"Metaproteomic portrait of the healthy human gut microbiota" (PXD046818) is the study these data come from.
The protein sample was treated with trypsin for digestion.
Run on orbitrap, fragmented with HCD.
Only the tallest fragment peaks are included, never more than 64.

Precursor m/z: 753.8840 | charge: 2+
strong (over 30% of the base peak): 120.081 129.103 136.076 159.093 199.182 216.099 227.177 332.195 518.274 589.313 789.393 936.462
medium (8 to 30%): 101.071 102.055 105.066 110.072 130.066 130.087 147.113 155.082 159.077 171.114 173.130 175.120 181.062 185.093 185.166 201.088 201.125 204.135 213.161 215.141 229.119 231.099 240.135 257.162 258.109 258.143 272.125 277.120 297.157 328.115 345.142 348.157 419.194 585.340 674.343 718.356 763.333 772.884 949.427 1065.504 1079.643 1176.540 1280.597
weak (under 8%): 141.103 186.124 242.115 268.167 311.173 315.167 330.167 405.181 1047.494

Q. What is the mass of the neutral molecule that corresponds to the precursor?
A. The value is 1505.753 Da, the product of (m/z − 1.00728) and 2.

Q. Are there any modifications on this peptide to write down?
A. No modification to report.

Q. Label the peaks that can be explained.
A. 147.113 -> y1+ +K, 332.195 -> y3+ +GQ, 518.274 -> y4+ +W, 589.313 -> y5+ +A, 718.356 -> y6+ +E, 789.393 -> y7+ +A, 936.462 -> y8+ +F, 1065.504 -> y9+ +E, 1280.597 -> y11+ +SQ, 227.177 -> b2+ +LL, 129.103 -> y1-H2O+, 130.087 -> y1-NH3+, 257.162 -> y2-H2O+, 258.143 -> y2-NH3+, 315.167 -> y3-NH3+, 1047.494 -> y9-H2O+, 1176.540 -> y10-NH3+, 199.182 -> a2+, 173.130 -> int LS-CO, 201.088 -> int AE, 201.125 -> int LS, 216.099 -> int SQ, 258.109 -> int QE, 272.125 -> int AEA, 277.120 -> int EF, 345.142 -> int SQE, 348.157 -> int EFA, 405.181 -> int QEF, 419.194 -> int FAEA, 101.071 -> imm. Q, 102.055 -> imm. E, 120.081 -> imm. F, 159.093 -> imm. W

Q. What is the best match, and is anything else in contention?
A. LLSQEFAEAWGQK - 0.99

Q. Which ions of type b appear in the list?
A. b2.

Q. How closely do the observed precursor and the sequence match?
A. +1.3 ppm, based on a calculated m/z of 753.8830.

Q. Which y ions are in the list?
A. y1, y3, y4, y5, y6, y7, y8, y9 and y11.

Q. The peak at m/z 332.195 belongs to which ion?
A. Peak at m/z 332.195, assigned y3+: the last 3 residues (GQK), charge 1+.